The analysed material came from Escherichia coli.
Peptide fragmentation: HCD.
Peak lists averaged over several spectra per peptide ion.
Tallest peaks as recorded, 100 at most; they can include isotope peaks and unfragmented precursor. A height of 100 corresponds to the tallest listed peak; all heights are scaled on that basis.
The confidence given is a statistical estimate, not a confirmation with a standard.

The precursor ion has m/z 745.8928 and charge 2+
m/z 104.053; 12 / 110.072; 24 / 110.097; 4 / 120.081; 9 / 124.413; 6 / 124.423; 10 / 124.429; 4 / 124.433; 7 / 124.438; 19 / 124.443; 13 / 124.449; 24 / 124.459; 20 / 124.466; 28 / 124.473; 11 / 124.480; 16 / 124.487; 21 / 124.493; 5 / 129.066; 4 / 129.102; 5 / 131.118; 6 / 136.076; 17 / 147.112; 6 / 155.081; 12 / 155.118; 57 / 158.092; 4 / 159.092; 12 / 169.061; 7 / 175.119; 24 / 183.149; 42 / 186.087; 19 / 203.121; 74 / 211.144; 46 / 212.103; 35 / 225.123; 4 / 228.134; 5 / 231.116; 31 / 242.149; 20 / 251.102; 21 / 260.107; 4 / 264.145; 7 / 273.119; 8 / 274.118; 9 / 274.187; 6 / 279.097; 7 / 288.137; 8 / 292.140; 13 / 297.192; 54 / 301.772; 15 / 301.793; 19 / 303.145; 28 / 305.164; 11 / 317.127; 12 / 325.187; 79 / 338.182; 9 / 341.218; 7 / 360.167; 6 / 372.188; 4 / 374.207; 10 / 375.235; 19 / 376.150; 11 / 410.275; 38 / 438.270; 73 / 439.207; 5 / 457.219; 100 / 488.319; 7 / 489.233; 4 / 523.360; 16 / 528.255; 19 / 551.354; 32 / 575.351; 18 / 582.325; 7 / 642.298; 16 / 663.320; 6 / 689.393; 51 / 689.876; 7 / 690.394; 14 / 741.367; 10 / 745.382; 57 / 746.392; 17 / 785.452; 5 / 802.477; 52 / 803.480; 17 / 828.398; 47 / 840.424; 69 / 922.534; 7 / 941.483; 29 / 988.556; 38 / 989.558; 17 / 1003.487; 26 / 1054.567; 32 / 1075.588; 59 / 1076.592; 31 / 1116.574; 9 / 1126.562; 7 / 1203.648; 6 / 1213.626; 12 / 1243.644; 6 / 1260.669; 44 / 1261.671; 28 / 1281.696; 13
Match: VMGQSWLNSITVR
Estimated confidence: almost certain
Elemental formula: C65H107N19O19S
Calculated mass: 1489.7711 Da
Share of listed intensity explained: 29%
Backbone bonds with an ion: 11 of 12
Species: Escherichia coli
Fragment matches: Imm-M at 104.053, y1-NH3 at 158.092, Imm-W at 159.092, y1 at 175.119, a2 at 203.121, b2 at 231.116, int GQS at 273.119, y2 at 274.187, b3 at 288.137, int MGQ at 317.127, y3 at 375.235, y4 at 488.319, y5 at 575.351, y6 at 689.393, y6 iso1 at 690.394, y7-NH3 at 785.452, y7 at 802.477, y7 iso1 at 803.480, y8 at 988.556, y8 iso1 at 989.558, y9 at 1075.588, y9 iso1 at 1076.592, y10 at 1203.648, y11-NH3 at 1243.644, y11 at 1260.669, y11 iso1 at 1261.671